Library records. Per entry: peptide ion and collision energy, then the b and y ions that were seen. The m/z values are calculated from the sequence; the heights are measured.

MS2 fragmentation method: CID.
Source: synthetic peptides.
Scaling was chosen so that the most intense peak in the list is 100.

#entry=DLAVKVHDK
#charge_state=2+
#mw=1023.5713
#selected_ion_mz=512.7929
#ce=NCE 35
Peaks
mass=147.1128;height=3 y1
mass=229.1183;height=38 b2
mass=262.1397;height=17 y2
mass=300.1554;height=47 b3
mass=313.6847;height=3 y5²⁺
mass=363.2189;height=5 y6²⁺
mass=382.2267;height=5 b7²⁺
mass=399.1987;height=100 y3
mass=439.7402;height=14 b8²⁺
mass=455.2794;height=72 y8²⁺
mass=498.2671;height=32 y4
mass=527.3188;height=4 b5
mass=626.3872;height=68 b6
mass=725.4304;height=44 y6
mass=763.4461;height=26 b7
mass=796.4676;height=45 y7
mass=878.4730;height=39 b8

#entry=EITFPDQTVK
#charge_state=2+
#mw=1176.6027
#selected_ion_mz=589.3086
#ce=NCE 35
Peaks
mass=243.1339;height=3 b2
mass=344.1816;height=4 b3
mass=417.7214;height=6 y7²⁺
mass=468.2453;height=9 y8²⁺
mass=475.2875;height=1 y4
mass=491.2500;height=5 b4
mass=687.3672;height=100 y6
mass=834.4356;height=13 y7
mass=935.4833;height=20 y8

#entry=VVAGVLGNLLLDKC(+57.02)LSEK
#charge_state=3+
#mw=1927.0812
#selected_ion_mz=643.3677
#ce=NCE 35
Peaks
mass=199.1441;height=3 b2
mass=327.2027;height=2 b4
mass=426.2711;height=2 b5
mass=539.3552;height=4 b6
mass=695.3740;height=16 y12²⁺
mass=751.9160;height=16 y13²⁺
mass=801.4502;height=4 y14²⁺
mass=829.9609;height=13 y15²⁺
mass=865.4795;height=100 y16²⁺
mass=915.0137;height=3 y17²⁺

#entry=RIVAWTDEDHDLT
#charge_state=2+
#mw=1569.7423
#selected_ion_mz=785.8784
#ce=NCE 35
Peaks
mass=369.2609;height=1 b3
mass=440.2980;height=2 b4
mass=485.2354;height=4 y4
mass=486.2509;height=2 b8²⁺
mass=600.2624;height=2 y5
mass=612.2938;height=6 b10²⁺
mass=626.3773;height=6 b5
mass=669.8073;height=100 b11²⁺
mass=707.8279;height=1 y12²⁺
mass=726.3493;height=61 b12²⁺
mass=729.3050;height=4 y6
mass=842.4519;height=9 b7
mass=844.3319;height=2 y7
mass=945.3796;height=2 y8
mass=971.4945;height=5 b8
mass=1086.5215;height=10 b9
mass=1131.4589;height=2 y9
mass=1202.4960;height=2 y10

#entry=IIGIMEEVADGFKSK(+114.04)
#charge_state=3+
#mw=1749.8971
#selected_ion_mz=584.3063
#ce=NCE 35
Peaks
mass=227.1754;height=11 b2
mass=261.1557;height=2 y1
mass=284.1969;height=3 b3
mass=340.6899;height=2 y5²⁺
mass=348.1878;height=3 y2
mass=397.2809;height=3 b4
mass=398.2034;height=4 y6²⁺
mass=433.7220;height=3 y7²⁺
mass=476.2827;height=5 y3
mass=483.2562;height=1 y8²⁺
mass=528.3214;height=2 b5
mass=547.7775;height=2 y9²⁺
mass=612.2988;height=3 y10²⁺
mass=623.3511;height=4 y4
mass=657.3640;height=2 b6
mass=677.8190;height=13 y11²⁺
mass=680.3726;height=9 y5
mass=734.3610;height=5 y12²⁺
mass=745.8816;height=1 b14²⁺
mass=762.8718;height=100 y13²⁺
mass=786.4066;height=5 b7
mass=795.3995;height=8 y6
mass=819.4138;height=11 y14²⁺
mass=866.4366;height=5 y7
mass=885.4750;height=5 b8
mass=956.5121;height=2 b9

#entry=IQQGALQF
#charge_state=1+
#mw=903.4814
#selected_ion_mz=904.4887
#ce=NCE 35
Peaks
mass=370.2085;height=8 b3
mass=407.2289;height=1 y3
mass=427.2299;height=2 b4
mass=478.2660;height=1 y4
mass=498.2671;height=29 b5
mass=535.2875;height=7 y5
mass=611.3511;height=65 b6
mass=663.3461;height=62 y6
mass=739.4097;height=100 b7
mass=791.4046;height=4 y7

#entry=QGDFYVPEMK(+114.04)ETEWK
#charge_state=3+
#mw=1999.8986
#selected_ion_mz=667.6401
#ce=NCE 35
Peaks
mass=333.1921;height=7 y2
mass=462.2347;height=1 y3
mass=467.7351;height=2 y6²⁺
mass=533.2553;height=7 y7²⁺
mass=563.2824;height=3 y4
mass=597.7766;height=1 y8²⁺
mass=611.2460;height=3 b5
mass=646.3030;height=100 y9²⁺
mass=655.2977;height=11 b10²⁺
mass=692.3250;height=30 y5
mass=695.8372;height=25 y10²⁺
mass=710.3144;height=4 b6
mass=777.3689;height=13 y11²⁺
mass=834.8641;height=1 b13²⁺
mass=850.9031;height=3 y12²⁺
mass=908.4166;height=4 y13²⁺
mass=934.4629;height=3 y6
mass=936.4098;height=1 b8
mass=1065.5033;height=1 y7
mass=1291.5988;height=4 y9

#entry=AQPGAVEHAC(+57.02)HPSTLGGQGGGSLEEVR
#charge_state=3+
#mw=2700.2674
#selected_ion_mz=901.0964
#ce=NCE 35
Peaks
mass=573.2809;height=2 y12²⁺
mass=645.3566;height=2 y5
mass=671.8015;height=2 b13²⁺
mass=722.3253;height=2 b14²⁺
mass=772.3892;height=24 y16²⁺
mass=778.8674;height=3 b15²⁺
mass=789.4101;height=2 y7
mass=790.3842;height=3 b8
mass=807.3781;height=5 b16²⁺
mass=840.9186;height=3 y17²⁺
mass=846.4316;height=3 y8
mass=861.4213;height=3 b9
mass=928.4288;height=2 b19²⁺
mass=956.4525;height=5 y19²⁺
mass=985.4503;height=2 b21²⁺
mass=1024.9819;height=8 y20²⁺
mass=1028.9663;height=2 b22²⁺
mass=1031.5116;height=3 y10
mass=1088.5331;height=5 y11
mass=1089.5033;height=10 y21²⁺
mass=1139.0375;height=10 y22²⁺
mass=1145.5546;height=10 y12
mass=1158.5109;height=7 b11
mass=1174.5560;height=2 y23²⁺
mass=1203.0668;height=3 y24²⁺
mass=1214.5509;height=7 b25²⁺
mass=1251.5931;height=100 y25²⁺
mass=1258.6385;height=2 y13
mass=1264.0852;height=3 b26²⁺
mass=1359.6863;height=2 y14
mass=1543.7711;height=3 y16

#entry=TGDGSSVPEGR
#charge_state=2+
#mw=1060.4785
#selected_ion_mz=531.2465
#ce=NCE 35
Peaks
mass=232.1404;height=5 y2
mass=274.1034;height=5 b3
mass=331.1248;height=4 b4
mass=361.1830;height=2 y3
mass=418.1569;height=5 b5
mass=452.2120;height=2 y9²⁺
mass=458.2358;height=100 y4
mass=505.1889;height=4 b6
mass=557.3042;height=17 y5
mass=604.2573;height=23 b7
mass=644.3362;height=24 y6
mass=731.3682;height=7 y7
mass=788.3897;height=11 y8
mass=830.3527;height=5 b9
mass=903.4166;height=4 y9